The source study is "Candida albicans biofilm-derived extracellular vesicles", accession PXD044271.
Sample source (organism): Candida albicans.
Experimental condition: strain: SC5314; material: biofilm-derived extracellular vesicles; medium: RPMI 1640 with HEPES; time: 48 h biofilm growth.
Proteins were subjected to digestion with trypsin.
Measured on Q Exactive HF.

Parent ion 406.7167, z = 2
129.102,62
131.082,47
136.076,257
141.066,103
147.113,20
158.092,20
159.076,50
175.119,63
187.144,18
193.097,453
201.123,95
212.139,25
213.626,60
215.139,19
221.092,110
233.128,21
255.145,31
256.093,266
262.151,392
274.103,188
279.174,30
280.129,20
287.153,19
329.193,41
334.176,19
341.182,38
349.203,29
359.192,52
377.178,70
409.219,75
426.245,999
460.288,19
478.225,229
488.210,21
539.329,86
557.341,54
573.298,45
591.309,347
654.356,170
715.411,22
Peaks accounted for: 131.082 = a2+; 141.066 = b2-H2O+; 158.092 = y1-NH3+; 159.076 = b2+; 175.119 = y1+; 213.626 = y4++; 255.145 = y2-NH3+; 256.093 = b3-H2O+; 274.103 = b3+; 329.193 = y3+; 409.219 = y4-NH3+; 426.245 = y4+; 539.329 = y5+; 654.356 = y6+
Putative peptide: GTDIPGPR
Estimated probability: 0.99
PTMs: none
Chemical formula: C34H57N11O12
Monoisotopic mass: 811.4188 Da
Mass error: +0.0 ppm
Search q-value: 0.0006
Protein match: Proteasome subunit alpha type (PRE8, A0A1D8PTY6)
Likely co-fragmented peptide: GYLTDSR/2 at m/z 406.20, with 221.092 = b2+; 262.151 = y2+; 334.176 = b3+; 377.178 = y3+; 478.225 = y4+; 591.309 = y5+